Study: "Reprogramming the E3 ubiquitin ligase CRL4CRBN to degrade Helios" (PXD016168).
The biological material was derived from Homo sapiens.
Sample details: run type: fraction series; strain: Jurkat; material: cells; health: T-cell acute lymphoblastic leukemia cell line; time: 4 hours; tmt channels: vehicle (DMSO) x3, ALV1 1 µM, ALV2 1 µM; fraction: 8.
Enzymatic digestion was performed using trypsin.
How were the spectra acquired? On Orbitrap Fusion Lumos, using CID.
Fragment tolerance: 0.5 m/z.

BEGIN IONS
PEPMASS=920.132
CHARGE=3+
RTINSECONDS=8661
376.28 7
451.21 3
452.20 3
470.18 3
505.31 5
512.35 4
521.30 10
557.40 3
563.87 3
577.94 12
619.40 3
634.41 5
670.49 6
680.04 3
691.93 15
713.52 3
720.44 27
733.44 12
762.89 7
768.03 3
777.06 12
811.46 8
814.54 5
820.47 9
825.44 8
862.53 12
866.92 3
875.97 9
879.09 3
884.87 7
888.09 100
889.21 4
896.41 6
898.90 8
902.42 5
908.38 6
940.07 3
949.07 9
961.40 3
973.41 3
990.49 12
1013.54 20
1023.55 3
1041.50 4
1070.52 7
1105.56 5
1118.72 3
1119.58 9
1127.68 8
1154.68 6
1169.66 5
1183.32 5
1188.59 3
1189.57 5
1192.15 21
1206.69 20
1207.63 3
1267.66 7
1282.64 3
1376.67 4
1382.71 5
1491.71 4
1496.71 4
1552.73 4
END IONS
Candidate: (tmt)-SEHEISEIIDGLSEQENNEK(tmt), 0.99
Modified residues: a TMT 6/10/11-plex tag on the N-terminus and a TMT 6/10/11-plex tag on K20; Formula: C110[13C]8H190N28[15N]2O45; Monoisotopic mass: 2757.3710 Da; Explained intensity: 60%; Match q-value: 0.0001; Protein: Nuclear receptor corepressor 1 (NCOR1, O75376); Location: 376-395; Species: Homo sapiens; Observed mass: 2757.374 Da
Peaks accounted for:
376.28 y1
505.31 y2
521.30 b7²⁺
577.94 b8²⁺
619.40 y3
634.41 b9²⁺
691.93 b10²⁺
720.44 b11²⁺
733.44 y4
777.06 b12²⁺
811.46 b13-H2O²⁺
820.47 b13²⁺
825.44 b5
862.53 y5
875.97 b14-H2O²⁺
884.87 b14²⁺
949.07 b15²⁺
990.49 y6
1013.54 b16²⁺ or a7
1023.55 b7-H2O
1041.50 b7
1070.52 b17²⁺
1119.58 y7
1127.68 b18²⁺
1154.68 b8
1188.59 y8-H2O
1189.57 y8-NH3
1192.15 b19²⁺
1206.69 y8
1207.63 y8+i
1267.66 b9
1376.67 y10
1382.71 b10
1491.71 y11
1552.73 b12